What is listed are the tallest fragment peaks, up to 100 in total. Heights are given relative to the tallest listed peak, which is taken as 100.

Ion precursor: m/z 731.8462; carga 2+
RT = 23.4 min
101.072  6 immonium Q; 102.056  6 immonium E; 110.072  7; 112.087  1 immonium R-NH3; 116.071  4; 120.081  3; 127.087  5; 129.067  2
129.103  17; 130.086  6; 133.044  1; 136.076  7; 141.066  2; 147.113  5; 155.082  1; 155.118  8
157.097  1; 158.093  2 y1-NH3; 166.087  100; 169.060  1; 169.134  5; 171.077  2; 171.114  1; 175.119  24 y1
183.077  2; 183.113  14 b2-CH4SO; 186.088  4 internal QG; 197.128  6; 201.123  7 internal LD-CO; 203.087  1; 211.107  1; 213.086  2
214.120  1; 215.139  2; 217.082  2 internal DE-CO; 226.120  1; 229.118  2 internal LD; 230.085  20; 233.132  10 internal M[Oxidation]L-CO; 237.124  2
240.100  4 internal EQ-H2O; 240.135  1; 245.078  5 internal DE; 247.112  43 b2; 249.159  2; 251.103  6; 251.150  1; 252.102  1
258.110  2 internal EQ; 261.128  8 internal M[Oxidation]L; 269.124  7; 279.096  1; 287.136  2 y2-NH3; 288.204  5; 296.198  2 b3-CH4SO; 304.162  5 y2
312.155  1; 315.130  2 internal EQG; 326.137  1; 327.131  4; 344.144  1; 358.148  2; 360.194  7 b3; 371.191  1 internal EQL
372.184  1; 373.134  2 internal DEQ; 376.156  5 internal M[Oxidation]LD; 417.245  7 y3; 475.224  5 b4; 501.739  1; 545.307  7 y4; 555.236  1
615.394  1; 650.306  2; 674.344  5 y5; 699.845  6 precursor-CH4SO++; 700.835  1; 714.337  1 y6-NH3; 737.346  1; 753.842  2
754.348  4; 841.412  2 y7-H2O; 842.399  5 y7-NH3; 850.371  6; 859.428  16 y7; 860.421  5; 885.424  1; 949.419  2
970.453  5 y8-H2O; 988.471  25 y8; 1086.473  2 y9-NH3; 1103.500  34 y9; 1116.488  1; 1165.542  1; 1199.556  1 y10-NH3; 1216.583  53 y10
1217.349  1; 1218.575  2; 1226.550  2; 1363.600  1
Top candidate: VM[Oxidation]LDEQGEQLER
Confidence: confident
Alternative assignments: none
PTMs: oxidation on M2
Calculated monoisotopic mass: 1461.6770 Da
Precursor mass error: +0.6 ppm
Protein match: Synaptosomal-associated protein 25 (SNAP25, P60880)
Residues: 48-59
Organism: Homo sapiens
Precursor neutral mass: 1461.678 Da
Residues whose order the peaks leave open: V1-M2, Q6-G7

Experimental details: Organism of origin: Homo sapiens. Sample conditions: run type: fraction series; material: post-mortem brain tissue; clinical group: dementia; fraction: ERLIC fraction 11. Fragmented by HCD.